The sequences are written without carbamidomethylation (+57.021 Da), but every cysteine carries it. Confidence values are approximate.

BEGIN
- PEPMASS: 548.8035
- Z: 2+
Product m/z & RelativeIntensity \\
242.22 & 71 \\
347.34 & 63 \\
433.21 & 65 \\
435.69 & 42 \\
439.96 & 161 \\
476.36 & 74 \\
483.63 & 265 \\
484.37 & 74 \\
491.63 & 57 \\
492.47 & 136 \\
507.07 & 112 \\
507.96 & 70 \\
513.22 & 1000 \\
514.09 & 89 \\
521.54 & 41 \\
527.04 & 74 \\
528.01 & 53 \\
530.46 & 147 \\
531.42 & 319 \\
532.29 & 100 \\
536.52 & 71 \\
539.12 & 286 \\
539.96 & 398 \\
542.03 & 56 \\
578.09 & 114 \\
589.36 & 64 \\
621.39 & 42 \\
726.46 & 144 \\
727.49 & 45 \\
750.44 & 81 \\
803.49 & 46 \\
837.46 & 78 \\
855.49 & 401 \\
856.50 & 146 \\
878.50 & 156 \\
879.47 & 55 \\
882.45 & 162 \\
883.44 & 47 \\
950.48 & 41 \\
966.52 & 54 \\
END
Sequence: IQEHLESLK
Match confidence: 99%
Other possibilities: none
PTMs: none; Formula: C48H81N13O16; Calculated mass: 1095.5924 Da; Error: +0.0 ppm; Backbone bonds with an ion: 7 of 8; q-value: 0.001; Protein match: LRAT domain-containing protein (A0A8W8NW02); Residues: 30-38; Taxon: Magallana gigas; Observed mass: 1095.592 Da; Order not fixed by the main ion series: S7-L8
Marked peaks: 347.34 (y3), 476.36 (y4), 589.36 (y5), 726.46 (y6), 855.49 (y7), 492.47 (y8 2+), 621.39 (b5), 750.44 (b6), 950.48 (b8), 966.52 (y8-NH3), 539.96 (prec-H2O 2+), 727.49 (y6 isotope), 856.50 (y7 isotope)

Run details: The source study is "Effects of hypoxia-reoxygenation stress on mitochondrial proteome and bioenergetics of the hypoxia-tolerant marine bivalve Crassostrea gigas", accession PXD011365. Species of origin: Magallana gigas. Experimental condition: material: gill mitochondria; extract: phosphoprotein-enriched mitochondrial proteins. For digestion, trypsin was used. MS2 resolution: low (0.5 m/z tolerance).